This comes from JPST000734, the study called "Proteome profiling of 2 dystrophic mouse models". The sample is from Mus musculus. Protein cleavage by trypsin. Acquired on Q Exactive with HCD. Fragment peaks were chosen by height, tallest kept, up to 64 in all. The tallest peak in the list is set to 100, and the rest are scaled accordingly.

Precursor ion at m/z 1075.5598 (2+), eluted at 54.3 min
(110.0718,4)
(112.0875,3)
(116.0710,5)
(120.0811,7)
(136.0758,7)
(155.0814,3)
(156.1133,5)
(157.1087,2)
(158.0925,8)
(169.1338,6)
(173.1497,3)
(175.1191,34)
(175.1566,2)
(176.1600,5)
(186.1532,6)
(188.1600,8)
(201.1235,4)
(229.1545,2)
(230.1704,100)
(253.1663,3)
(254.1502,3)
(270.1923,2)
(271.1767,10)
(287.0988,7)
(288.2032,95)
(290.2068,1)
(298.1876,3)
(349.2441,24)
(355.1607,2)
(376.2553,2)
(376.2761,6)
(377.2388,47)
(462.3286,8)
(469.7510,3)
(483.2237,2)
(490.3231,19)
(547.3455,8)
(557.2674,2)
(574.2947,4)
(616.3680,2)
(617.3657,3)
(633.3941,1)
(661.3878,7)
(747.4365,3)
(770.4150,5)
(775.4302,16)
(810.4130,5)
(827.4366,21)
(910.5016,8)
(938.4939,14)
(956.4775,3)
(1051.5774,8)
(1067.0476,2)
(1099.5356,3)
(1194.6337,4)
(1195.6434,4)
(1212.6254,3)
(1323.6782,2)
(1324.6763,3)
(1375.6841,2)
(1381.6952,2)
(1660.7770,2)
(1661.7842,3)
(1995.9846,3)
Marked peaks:
mz,ion
175.1191,y1
288.2032,y2
574.2947,y5
770.4150,y7
827.4366,y8
956.4775,y9
1099.5356,y10
1212.6254,y11
1375.6841,y12
377.2388,b1
490.3231,b2
547.3455,b3
661.3878,b4
775.4302,b5
938.4939,b6
1051.5774,b7
1194.6337,b8
1323.6782,b9
157.1087,y1-18
158.0925,y1-17
270.1923,y2-18
271.1767,y2-17
557.2674,y5-17
810.4130,y8-17
349.2441,a1
462.3286,a2
633.3941,a4
747.4365,a5
910.5016,a6
1067.0476,p-17^2
155.0814,internal-GP
254.1502,internal-GPV
287.0988,internal-GND
483.2237,internal-PVGND
112.0875,immonium R-17
120.0811,immonium F
136.0758,immonium Y
230.1704,tag ion
1195.6434,b8 M+1
Best hit: (+229.16)-FLGNNYLE(+14.02)EGPVGNDIR, 90%
Calculated mass: 2149.1007 Da
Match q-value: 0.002
Organism: Mus musculus
Neutral mass: 2149.105 Da
Order not shown by the fragments: P11-V12, G13-D15